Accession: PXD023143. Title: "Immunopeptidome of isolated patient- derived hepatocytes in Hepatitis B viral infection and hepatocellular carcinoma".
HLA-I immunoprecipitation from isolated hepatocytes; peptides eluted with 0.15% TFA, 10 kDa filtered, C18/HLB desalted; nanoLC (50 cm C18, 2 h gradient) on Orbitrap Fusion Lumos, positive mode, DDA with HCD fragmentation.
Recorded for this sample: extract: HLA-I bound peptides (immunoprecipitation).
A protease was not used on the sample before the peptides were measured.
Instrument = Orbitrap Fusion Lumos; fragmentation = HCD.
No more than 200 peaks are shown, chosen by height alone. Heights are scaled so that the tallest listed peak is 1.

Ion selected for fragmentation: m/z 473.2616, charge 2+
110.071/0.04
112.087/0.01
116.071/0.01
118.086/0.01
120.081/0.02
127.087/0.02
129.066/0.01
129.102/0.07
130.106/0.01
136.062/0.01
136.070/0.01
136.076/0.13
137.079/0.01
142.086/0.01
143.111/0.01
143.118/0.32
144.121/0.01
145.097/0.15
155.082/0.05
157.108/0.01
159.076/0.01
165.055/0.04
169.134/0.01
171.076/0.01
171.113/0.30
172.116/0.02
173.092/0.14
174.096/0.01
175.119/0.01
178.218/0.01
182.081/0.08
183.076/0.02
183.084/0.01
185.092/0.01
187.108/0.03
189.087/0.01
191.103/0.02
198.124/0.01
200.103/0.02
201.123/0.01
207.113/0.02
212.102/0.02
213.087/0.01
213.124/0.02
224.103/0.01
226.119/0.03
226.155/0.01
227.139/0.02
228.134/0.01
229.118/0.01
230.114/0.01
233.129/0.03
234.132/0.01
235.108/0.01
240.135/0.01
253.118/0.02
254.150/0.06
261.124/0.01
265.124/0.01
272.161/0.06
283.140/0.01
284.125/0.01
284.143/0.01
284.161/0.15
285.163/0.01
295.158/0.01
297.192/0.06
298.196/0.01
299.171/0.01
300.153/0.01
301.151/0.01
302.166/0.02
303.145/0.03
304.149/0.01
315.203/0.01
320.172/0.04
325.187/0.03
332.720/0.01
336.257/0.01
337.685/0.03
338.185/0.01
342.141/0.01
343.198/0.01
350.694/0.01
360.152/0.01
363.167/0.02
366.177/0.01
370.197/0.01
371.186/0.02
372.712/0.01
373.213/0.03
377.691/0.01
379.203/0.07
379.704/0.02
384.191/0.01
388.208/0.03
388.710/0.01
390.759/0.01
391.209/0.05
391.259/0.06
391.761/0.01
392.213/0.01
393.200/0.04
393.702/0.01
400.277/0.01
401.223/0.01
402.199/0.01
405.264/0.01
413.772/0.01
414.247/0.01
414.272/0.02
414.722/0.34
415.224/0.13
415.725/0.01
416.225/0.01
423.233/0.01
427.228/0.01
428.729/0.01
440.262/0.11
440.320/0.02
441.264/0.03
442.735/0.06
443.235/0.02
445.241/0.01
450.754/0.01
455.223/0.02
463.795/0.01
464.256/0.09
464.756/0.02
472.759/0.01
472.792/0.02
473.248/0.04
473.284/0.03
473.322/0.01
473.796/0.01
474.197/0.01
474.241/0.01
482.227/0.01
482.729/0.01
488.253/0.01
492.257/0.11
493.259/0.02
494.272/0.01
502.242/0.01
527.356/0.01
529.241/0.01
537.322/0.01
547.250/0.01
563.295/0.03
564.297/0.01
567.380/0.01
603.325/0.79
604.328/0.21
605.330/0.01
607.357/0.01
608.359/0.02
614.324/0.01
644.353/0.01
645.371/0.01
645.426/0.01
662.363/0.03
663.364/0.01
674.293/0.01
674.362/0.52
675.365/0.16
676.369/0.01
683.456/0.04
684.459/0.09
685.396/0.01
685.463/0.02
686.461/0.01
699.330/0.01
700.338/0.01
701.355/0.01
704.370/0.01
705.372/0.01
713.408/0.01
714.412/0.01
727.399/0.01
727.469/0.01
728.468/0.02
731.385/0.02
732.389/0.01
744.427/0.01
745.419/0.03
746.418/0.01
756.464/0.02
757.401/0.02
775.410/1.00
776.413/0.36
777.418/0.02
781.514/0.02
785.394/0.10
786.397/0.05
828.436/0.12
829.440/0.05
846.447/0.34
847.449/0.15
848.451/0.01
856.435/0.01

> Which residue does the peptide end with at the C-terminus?
Alanine [A].

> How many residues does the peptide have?
9 residues in total.

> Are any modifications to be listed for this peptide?
Negative.

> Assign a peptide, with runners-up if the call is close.
VATAYRPPA
Confidence: very strong

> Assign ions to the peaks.
112.087 [immonium R-NH3]; 136.076 [immonium Y]; 137.079 [immonium Y iso1]; 143.118 [a2]; 144.121 [a2 iso1]; 145.097 [int. AT-CO]; 155.082 [int. AT-H2O]; 171.113 [b2]; 172.116 [b2 iso1]; 173.092 [int. AT]; 174.096 [int. AT iso1]; 187.108 [y2]; 207.113 [int. AY-CO]; 235.108 [int. AY]; 254.150 [b3-H2O]; 272.161 [b3]; 284.161 [y3]; 285.163 [y3 iso1]; 302.166 [y5 2+]; 315.203 [a4]; 320.172 [int. YR]; 325.187 [b4-H2O]; 337.685 [y6 2+]; 338.185 [y6 2+ iso1]; 343.198 [b4]; 379.203 [y7-H2O 2+]; 379.704 [y7-H2O 2+ iso1]; 388.208 [y7 2+]; 388.710 [y7 2+ iso1]; 391.209 [int. AYR]; 392.213 [int. AYR iso1]; 414.722 [y8-H2O 2+]; 415.224 [y8-H2O 2+ iso1]; 415.725 [y8-H2O 2+ iso2]; 416.225 [y8-H2O 2+ iso3]; 423.233 [y4-NH3]; 440.262 [y4]; 441.264 [y4 iso1]; 464.256 [precursor-H2O 2+]; 464.756 [precursor-H2O 2+ iso1]; 488.253 [b5-H2O]; 492.257 [int. TAYR]; 493.259 [int. TAYR iso1]; 603.325 [y5]; 604.328 [y5 iso1]; 605.330 [y5 iso2]; 644.353 [b6-H2O]; 662.363 [b6]; 663.364 [b6 iso1]; 674.362 [y6]; 675.365 [y6 iso1]; 676.369 [y6 iso2]; 757.401 [y7-H2O]; 775.410 [y7]; 776.413 [y7 iso1]; 777.418 [y7 iso2]; 828.436 [y8-H2O]; 829.440 [y8-H2O iso1]; 846.447 [y8]; 847.449 [y8 iso1]; 848.451 [y8 iso2]

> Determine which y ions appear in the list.
y2, y3, y4, y5, y6, y7 and y8.

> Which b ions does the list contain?
b2, b3, b4 and b6.